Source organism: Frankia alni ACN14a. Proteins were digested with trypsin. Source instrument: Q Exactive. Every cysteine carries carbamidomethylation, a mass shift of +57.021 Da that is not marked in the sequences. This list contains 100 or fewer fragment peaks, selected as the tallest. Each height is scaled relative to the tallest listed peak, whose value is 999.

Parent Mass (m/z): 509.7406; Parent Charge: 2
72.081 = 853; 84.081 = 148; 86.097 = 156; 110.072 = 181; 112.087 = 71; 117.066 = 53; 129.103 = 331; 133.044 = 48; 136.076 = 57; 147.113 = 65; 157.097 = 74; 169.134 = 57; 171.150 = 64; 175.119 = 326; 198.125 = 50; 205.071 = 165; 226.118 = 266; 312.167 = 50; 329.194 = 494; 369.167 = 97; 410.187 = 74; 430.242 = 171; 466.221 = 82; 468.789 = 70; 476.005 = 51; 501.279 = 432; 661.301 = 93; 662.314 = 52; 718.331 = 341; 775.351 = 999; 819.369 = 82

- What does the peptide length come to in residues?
  Number of residues: 11.

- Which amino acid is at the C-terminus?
  R, that is, arginine.

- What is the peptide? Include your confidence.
  GSVGGCATPGR
Assignment confidence: secure

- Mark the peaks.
  - 175.119: y1
- 329.194: y3
- 430.242: y4
- 501.279: y5
- 718.331: y7
- 775.351: y8
- 312.167: y3-NH3
- 226.118: b3-H2O
- 117.066: a2
- 129.103: int VG-CO
- 157.097: int VG
- 72.081: imm(V)
- 112.087: imm(R-NH3)
- 133.044: imm(C(cam))

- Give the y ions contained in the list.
  y1, y3, y4, y5, y7 and y8.